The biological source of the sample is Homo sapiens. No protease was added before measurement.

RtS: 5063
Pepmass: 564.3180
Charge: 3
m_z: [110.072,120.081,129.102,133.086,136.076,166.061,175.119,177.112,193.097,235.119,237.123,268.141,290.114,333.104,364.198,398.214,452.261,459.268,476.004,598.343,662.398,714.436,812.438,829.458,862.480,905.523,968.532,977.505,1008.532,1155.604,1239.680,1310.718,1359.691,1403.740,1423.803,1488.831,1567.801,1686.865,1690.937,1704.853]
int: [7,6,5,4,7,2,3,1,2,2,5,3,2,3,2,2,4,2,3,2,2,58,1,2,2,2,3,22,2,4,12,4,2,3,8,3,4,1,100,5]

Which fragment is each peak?
175.119 → y1 +R
459.268 → y4 +GNL
714.436 → y6 +VR
829.458 → y7 +D
1239.680 → y11
1310.718 → y12 +A
1423.803 → y13 +L
268.141 → b2 +[Gln->pyro-Glu]-QR
452.261 → b4 +LA
662.398 → b6 +PL
862.480 → b8 +AE
977.505 → b9 +D
1403.740 → b13
598.343 → y5-NH3
812.438 → y7-NH3
364.198 → b3-NH3
1690.937 → precursor

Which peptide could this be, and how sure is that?
  [Gln->pyro-Glu]-QRLAPLAEDVRGNLR: confident

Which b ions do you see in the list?
b2, b4, b6, b8, b9 and b13.

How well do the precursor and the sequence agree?
The calculated m/z is 564.3164, so the error is +2.8 ppm.

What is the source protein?
Apolipoprotein A-IV (APOA4, P06727), residues 265 to 279.

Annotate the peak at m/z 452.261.
The ion at m/z 452.261 is b4, corresponding to the first 4 residues (QRLA), charge 1+.